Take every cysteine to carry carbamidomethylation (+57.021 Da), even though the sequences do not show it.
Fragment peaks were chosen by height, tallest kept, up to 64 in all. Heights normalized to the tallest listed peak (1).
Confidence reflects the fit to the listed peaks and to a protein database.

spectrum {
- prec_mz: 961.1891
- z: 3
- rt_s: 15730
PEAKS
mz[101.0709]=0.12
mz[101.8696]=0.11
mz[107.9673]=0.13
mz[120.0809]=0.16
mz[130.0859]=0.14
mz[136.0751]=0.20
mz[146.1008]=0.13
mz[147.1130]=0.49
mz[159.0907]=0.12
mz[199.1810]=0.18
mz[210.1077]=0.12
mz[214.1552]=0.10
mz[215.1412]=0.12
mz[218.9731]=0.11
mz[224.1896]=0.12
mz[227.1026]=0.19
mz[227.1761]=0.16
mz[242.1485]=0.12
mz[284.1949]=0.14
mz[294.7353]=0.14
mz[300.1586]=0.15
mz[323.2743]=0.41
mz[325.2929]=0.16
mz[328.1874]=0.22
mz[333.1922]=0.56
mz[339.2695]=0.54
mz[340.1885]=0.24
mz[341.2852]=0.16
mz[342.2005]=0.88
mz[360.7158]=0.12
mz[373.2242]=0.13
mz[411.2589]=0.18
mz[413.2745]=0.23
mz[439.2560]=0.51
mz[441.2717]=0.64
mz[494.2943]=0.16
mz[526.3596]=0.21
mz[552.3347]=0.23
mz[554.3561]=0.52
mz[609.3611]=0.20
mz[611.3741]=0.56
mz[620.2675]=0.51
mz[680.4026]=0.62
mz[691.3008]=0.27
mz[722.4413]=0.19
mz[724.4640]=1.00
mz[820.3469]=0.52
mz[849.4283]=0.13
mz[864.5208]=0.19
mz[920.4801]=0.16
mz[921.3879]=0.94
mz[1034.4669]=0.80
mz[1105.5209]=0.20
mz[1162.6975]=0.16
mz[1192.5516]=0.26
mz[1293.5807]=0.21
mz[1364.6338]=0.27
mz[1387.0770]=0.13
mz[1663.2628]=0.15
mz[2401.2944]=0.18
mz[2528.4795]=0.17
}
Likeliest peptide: LLDVIGLPELVIQLATSAITEAGDDWK picked at isotope +1
P(correct): 90%
Chemical formula: C131H214N30O42; Calculated mass: 2879.5532 Da; Matched intensity: 71%; Bonds covered: 18 of 26; Source protein: Nuclear pore complex protein Nup160 (NUP160, Q12769); Residues: 969-995; Protein's organism: Homo sapiens; Observed mass: 2880.545 Da (M+1 peak)
Peak labels:
b7+	724.4640
y8+	921.3879
b3+	342.2005
y9+	1034.4669
b4+	441.2717
int. PELVIQ	680.4026
b6+	611.3741
y2+	333.1922
b5+	554.3561
y7+	820.3469
y5+	620.2675
int. PELV	439.2560
y1+	147.1130
y6+	691.3008
y13+	1364.6338
y11+	1192.5516
int. LPE	340.1885
a4+	413.2745
int. LDV	328.1874
y12+	1293.5807
a5+	526.3596
y10+	1105.5209
int. PE	227.1026
a2+	199.1810
b11+	1162.6975
b2+	227.1761
y1-NH3+	130.0859
int. IGL	284.1949
W immonium	159.0907
Q immonium	101.0709
int. IQ	242.1485
int. IT	215.1412
int. IQ-CO	214.1552

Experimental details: The sample analysed here came from Homo sapiens. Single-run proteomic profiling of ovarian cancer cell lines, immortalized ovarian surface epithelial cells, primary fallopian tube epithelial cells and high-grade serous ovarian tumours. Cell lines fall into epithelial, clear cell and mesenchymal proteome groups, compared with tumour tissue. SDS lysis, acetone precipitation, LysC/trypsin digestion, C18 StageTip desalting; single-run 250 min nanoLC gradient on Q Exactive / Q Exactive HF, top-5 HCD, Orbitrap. Sample details: material: cell line; strain: PEO1. Enzyme used for proteolysis: trypsin. Fragmentation mode: HCD.